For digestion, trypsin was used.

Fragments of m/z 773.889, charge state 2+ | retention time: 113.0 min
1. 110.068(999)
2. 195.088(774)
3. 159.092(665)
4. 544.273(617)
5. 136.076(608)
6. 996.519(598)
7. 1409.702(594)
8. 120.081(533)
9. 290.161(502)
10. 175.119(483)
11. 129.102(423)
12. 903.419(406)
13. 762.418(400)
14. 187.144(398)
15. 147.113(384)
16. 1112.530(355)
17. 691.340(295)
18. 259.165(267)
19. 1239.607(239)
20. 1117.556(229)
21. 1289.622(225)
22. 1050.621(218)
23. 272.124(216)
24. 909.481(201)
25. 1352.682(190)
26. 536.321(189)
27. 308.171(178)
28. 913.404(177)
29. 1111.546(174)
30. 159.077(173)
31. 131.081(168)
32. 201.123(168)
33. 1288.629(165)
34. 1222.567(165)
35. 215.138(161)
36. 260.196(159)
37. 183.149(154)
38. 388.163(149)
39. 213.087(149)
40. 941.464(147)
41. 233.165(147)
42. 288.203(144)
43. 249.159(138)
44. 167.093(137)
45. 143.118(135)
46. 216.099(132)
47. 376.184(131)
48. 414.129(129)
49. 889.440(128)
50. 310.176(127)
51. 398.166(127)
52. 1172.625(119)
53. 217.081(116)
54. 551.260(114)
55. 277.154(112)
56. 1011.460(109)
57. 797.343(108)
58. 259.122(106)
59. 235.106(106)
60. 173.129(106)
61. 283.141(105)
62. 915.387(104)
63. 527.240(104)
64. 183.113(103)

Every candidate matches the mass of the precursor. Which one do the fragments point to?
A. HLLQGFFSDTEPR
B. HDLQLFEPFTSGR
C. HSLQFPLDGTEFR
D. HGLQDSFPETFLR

D, i.e. HGLQDSFPETFLR. The b and y ions that match come to 2 for A, 2 for B, 2 for C and 14 for D.

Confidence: 99%
Labelled peaks: y1+ = 175.119, y2+ = 288.203, y4+ = 536.321, y6+ = 762.418, y7+ = 909.481, y8+ = 996.519, y9+ = 1111.546, y10+ = 1239.607, y11+ = 1352.682, y12+ = 1409.702, b2+ = 195.088, b3+ = 308.171, b5+ = 551.260, b9+ = 1011.460, y10-NH3+ = 1222.567, b3-H2O+ = 290.161, a2+ = 167.093, imm(F) = 120.081